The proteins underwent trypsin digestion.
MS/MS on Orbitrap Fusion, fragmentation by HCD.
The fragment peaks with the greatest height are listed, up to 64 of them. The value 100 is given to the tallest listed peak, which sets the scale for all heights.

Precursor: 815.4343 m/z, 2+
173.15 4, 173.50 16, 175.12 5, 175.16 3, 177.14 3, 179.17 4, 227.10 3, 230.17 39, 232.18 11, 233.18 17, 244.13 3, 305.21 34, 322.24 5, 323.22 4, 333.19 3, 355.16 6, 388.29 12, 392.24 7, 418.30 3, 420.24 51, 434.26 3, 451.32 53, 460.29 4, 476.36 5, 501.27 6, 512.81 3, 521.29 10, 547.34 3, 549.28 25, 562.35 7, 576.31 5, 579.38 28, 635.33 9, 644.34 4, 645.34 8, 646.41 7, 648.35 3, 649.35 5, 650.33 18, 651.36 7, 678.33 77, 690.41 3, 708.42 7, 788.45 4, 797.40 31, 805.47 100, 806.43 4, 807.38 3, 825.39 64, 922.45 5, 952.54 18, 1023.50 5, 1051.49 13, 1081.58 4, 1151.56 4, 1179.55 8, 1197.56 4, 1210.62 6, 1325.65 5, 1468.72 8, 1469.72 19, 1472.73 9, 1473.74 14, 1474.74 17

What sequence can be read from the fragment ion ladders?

The 2+ precursor at m/z 815.4343 corresponds to a neutral mass of 1628.854 Da.

y-ion series, C-terminus onward, starting at 19.018 (water plus a proton):
y1 451.32: +432.30 = K(+304.21)
y2 579.38: +128.06 = Q
y3 708.42: +129.04 = E
y4 805.47: +97.05 = P
y5 952.54: +147.07 = F
y6 1081.58: +129.04 = E
y7 1210.62: +129.04 = E
Difference between MH+ and the last y ion: 419.24 = D with the terminal +304.21

From the N-terminus, the b series, with one proton (1.007) as its origin:
b1 420.24: +419.23 = D with the terminal +304.21
b2 549.28: +129.04 = E
b3 678.33: +129.05 = E
b4 825.39: +147.06 = F
b5 922.45: +97.06 = P
b6 1051.49: +129.04 = E
b7 1179.55: +128.06 = Q
From the final b ion to the whole peptide (MH+ minus water): 432.30 = K(+304.21)

[+304.2071]-DEEFPEQK[+304.2071] matches; calculated mass 1628.854 Da.

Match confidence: 0.99
Labelled peaks:
ion	m/z
y1	451.32
y2	579.38
y3	708.42
y4	805.47
y5	952.54
y6	1081.58
y7	1210.62
b1	420.24
b2	549.28
b3	678.33
b4	825.39
b5	922.45
b6	1051.49
b7	1179.55
y2-NH3	562.35
y3-H2O	690.41
y4-NH3	788.45
b4-H2O	807.38
a2	521.29
a3	650.33
a4	797.40
a6	1023.50
a7	1151.56
p-H2O++	806.43
int. PE	227.10
int. PEQ	355.16
intact tag	305.21